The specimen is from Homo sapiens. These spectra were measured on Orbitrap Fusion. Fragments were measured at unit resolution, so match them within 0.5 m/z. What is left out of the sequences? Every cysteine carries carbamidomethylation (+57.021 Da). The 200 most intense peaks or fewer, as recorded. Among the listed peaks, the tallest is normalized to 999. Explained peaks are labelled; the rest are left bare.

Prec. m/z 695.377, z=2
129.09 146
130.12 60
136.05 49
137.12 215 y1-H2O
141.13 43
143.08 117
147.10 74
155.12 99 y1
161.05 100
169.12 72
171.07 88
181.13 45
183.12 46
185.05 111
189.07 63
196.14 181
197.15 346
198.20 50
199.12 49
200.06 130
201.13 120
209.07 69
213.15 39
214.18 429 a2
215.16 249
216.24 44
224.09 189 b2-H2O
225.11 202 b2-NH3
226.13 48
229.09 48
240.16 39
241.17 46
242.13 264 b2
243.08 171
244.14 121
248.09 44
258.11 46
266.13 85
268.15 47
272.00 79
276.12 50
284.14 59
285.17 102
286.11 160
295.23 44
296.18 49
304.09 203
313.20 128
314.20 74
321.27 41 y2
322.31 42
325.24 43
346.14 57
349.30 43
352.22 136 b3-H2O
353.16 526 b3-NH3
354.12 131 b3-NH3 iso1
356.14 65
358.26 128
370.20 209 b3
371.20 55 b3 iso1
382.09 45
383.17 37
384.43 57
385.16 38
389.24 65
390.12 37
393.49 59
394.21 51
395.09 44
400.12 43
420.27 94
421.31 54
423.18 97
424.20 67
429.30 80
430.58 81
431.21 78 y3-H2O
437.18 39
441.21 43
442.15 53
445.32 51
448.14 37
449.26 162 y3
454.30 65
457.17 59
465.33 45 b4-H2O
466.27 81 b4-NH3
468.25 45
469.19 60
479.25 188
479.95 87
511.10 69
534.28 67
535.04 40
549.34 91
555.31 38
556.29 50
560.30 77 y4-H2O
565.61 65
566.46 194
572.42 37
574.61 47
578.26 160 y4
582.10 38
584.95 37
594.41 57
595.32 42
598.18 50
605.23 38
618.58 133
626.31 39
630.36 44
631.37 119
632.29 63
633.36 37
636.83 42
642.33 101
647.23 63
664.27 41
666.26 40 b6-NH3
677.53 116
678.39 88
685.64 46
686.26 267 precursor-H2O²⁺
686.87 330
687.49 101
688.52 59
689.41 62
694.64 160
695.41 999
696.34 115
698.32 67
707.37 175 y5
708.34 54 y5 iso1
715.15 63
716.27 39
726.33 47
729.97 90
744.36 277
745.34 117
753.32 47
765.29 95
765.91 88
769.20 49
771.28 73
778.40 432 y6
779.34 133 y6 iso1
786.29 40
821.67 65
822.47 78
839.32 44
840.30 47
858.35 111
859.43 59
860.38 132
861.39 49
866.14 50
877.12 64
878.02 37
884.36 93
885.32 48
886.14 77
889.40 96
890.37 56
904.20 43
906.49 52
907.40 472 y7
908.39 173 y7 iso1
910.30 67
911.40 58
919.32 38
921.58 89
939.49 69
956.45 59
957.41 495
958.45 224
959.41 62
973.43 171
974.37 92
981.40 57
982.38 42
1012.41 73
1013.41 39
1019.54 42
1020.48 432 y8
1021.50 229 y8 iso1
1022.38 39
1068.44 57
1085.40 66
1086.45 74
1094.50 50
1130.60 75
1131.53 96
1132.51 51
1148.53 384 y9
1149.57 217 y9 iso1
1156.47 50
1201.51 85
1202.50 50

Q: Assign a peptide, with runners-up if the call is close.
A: QLQLEAEEQR[Label:13C(6)15N(4)]K[Label:13C(6)15N(2)]
Probability correct: 0.99
Alternative assignments: none in contention